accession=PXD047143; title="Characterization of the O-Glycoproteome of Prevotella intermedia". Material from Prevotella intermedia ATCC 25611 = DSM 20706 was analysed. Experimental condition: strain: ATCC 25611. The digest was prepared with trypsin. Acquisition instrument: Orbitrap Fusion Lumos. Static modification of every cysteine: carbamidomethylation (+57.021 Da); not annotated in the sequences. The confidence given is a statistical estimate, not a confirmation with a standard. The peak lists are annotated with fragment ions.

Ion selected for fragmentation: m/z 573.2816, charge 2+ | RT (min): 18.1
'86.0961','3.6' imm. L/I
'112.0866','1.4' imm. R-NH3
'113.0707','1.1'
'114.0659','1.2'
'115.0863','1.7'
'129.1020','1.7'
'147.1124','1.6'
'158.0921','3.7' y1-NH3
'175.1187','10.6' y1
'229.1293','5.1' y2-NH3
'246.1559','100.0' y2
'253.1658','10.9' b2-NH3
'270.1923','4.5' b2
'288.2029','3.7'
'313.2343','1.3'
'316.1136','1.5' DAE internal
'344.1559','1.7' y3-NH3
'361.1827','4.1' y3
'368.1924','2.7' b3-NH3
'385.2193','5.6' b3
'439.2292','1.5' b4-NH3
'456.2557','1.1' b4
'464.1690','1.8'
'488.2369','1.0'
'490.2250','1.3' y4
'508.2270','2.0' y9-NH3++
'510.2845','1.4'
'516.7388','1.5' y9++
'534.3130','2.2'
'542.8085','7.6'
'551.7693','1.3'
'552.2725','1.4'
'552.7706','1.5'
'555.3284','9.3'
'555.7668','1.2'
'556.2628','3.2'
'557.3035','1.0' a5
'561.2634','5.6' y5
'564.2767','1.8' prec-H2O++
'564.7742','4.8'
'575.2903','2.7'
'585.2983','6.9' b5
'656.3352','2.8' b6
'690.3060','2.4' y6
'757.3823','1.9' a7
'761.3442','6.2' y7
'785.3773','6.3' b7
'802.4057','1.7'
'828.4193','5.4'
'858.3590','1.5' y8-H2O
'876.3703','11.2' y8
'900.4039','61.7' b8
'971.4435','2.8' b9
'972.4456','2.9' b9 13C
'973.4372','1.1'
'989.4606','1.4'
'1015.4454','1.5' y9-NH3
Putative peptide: LRDAEAEN(deam)AR (secure, 99%)
Modifications: deamidation on N8 | Elemental formula: C45H76N16O19 | Calculated mass: 1144.5473 Da | Mass error: +1.2 ppm | Explained intensity: 82% | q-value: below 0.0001 | Observed mass: 1144.549 Da | Residues the ladder does not order: none